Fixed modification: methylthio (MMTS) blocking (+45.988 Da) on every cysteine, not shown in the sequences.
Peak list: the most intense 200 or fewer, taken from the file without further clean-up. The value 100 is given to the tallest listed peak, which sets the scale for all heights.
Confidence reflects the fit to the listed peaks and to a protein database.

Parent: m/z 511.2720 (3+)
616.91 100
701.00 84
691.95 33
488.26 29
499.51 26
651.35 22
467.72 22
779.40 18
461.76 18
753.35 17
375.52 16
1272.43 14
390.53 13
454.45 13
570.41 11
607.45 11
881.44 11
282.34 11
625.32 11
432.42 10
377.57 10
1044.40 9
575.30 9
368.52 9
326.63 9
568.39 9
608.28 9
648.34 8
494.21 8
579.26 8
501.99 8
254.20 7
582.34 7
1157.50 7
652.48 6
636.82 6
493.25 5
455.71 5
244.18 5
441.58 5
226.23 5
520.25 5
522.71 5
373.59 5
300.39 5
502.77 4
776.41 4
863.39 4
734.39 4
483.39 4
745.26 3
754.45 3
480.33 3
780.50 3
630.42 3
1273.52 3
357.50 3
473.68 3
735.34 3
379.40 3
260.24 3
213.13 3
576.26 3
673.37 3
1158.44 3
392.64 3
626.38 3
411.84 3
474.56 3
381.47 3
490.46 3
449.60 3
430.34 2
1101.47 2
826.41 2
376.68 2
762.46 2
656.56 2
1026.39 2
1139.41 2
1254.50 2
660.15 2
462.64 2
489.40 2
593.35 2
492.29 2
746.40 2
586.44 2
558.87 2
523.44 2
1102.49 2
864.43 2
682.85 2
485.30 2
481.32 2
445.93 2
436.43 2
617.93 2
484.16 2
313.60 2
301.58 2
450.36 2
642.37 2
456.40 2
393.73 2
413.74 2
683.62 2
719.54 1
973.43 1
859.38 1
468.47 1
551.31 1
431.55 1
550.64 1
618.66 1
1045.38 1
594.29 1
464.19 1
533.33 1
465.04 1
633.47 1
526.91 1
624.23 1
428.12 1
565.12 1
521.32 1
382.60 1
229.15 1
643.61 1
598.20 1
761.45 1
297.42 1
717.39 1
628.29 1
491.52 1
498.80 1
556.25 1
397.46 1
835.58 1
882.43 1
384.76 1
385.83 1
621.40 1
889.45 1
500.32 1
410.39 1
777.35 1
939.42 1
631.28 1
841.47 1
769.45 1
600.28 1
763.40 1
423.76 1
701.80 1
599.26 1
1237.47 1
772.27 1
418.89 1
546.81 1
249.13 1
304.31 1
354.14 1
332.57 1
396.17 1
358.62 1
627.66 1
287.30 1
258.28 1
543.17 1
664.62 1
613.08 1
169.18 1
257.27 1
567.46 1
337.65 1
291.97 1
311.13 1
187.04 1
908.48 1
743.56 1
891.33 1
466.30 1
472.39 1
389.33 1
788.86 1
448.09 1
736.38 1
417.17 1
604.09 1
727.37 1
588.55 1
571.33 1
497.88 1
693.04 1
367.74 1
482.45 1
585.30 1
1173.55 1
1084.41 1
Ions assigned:
- y_2, 260.24
- y_5(2+), 326.63
- b_7(2+), 377.57
- y_6(2+), 390.53
- b_8-H2O(2+), 432.42
- y_7(2+), 454.45
- y_4, 488.26
- y_4 isotope, 489.40
- b_5-H2O, 494.21
- b_9(2+), 522.71
- y_9(2+), 568.39
- b_10-H2O(2+), 570.41
- b_10(2+), 579.26
- y_10(2+), 616.91
- b_6, 625.32
- b_6 isotope, 626.38
- b_11(2+), 636.82
- y_5, 651.35
- y_5 isotope, 652.48
- y_11(2+), 673.37
- b_12-H2O(2+), 691.95
- b_12(2+), 701.00
- b_7, 753.35
- b_7 isotope, 754.45
- y_6, 779.40
- y_6 isotope, 780.50
- b_8-H2O, 863.39
- b_8-H2O isotope, 864.43
- b_8, 881.44
- b_8 isotope, 882.43
- b_9, 1044.40
- b_9 isotope, 1045.38
- b_10, 1157.50
- b_10 isotope, 1158.44
Match: EGLPDLQQYLDKL (99%)
Molecular formula: C69H110N16O23
Precursor mass error: +0.8 ppm
Cleavages seen: 10 of 12
Order taken from the database: E1-G2, D5-L6

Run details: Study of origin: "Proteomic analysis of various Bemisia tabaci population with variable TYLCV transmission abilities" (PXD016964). Organism of origin: Bemisia tabaci. Sample details: material: whole adult insects; medium: cotton seedlings. Cleavage enzyme: trypsin. Tandem mass spectra were obtained on LTQ Orbitrap Velos. Fragment m/z values are accurate only to about 0.5.